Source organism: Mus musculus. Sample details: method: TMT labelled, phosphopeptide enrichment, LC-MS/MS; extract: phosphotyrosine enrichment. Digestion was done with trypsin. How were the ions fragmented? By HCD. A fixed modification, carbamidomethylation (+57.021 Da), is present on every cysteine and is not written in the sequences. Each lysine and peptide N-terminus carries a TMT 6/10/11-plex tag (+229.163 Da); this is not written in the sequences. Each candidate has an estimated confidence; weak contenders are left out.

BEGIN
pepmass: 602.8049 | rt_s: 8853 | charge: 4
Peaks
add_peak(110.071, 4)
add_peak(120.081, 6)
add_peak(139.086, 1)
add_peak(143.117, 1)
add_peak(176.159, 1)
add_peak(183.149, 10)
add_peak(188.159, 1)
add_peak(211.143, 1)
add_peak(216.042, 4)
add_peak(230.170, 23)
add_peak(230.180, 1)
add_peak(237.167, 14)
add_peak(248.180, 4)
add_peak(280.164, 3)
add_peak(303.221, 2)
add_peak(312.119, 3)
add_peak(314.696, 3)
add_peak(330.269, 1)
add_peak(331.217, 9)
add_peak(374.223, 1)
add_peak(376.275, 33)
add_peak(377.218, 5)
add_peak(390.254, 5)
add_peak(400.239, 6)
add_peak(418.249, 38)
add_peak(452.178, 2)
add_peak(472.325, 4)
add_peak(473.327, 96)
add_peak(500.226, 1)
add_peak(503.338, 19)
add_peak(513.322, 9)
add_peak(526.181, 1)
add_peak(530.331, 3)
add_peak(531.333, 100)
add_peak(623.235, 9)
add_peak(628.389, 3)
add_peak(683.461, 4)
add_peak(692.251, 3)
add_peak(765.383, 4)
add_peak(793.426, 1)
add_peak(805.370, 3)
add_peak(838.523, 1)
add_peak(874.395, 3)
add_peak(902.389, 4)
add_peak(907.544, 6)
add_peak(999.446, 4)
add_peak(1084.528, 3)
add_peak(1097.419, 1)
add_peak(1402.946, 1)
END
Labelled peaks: 183.149 = int. LP-CO, 211.143 = int. LP, 216.042 = imm Y(ph), 230.170 = intact tag, 237.167 = y2 2+, 303.221 = a1, 331.217 = b1, 376.275 = y1, 390.254 = a2, 400.239 = b2-H2O, 418.249 = b2, 473.327 = y2, 503.338 = a3, 513.322 = b3-H2O, 531.333 = b3, 628.389 = b4, 683.461 = y4, 838.523 = b6, 907.544 = b7-H3PO4
Suggested sequence: TSLPPIS[Phospho]PGRY[Phospho]S[Phospho]PIPK
Match probability: 95%
Competing matches: none
PTMs: phosphorylation on S7, phosphorylation on Y11 and phosphorylation on S12; Chemical formula: C95[13C]8H171N22[15N]2O35P3; Theoretical neutral mass: 2407.1761 Da; Error: +6.0 ppm; Matched intensity: 82%; Protein match: Disks large homolog 2 (Dlg2, Q91XM9); Residues: 317-332; Neutral mass: 2407.190 Da